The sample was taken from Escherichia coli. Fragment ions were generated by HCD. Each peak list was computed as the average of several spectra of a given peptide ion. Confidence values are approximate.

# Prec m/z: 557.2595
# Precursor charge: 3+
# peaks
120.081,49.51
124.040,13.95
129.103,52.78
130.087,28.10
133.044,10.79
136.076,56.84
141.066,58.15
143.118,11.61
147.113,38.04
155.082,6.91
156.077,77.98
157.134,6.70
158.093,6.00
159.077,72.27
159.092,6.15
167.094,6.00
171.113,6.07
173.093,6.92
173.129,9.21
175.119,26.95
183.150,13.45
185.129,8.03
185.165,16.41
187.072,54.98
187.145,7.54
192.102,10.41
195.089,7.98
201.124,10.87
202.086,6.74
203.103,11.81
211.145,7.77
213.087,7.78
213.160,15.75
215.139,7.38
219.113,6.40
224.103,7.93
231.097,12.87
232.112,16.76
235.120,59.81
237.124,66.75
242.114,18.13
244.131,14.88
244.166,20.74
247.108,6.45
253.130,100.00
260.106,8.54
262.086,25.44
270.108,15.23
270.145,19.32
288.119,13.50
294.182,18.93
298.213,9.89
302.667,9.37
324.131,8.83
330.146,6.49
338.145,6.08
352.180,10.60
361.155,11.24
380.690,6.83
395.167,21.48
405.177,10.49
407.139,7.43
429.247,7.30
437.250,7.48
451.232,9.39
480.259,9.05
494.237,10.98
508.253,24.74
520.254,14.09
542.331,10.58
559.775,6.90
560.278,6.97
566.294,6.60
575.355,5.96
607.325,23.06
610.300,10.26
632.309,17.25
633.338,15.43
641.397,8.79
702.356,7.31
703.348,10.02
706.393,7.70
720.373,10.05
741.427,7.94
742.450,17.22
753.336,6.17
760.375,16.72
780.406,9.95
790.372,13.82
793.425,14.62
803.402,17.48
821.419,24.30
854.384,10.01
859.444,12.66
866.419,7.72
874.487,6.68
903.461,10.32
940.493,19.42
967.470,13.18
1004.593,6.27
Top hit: GETYTC[Carbamidomethyl]VVGHEALPH (confidence 99%)
Elemental formula: C72H108N20O24S
Explained intensity: 37%
Cleavages seen: 11 of 14
Assigned peaks:
- y(1), 156.077
- y(2), 253.130
- y(4), 437.250
- y(5), 566.294
- y(6), 703.348
- y(6)++, 352.180
- y(7), 760.375
- y(7)++, 380.690
- y(8), 859.444
- y(10)++, 559.775
- y(11)++, 610.300
- b(2), 187.072
- b(3), 288.119
- y(2)-H2O, 235.120
- y(9)-H2O, 940.493
- b(3)-H2O, 270.108
- a(2), 159.077
- internal-GHE, 324.131
- internal-HEA, 338.145
- internal-TC[Carbamidomethyl]V, 361.155
- internal-GHEA, 395.167
- internal-HEAL, 451.232
- immonium C(cam), 133.044
- immonium Y, 136.076
- y(10)++ 13C, 560.278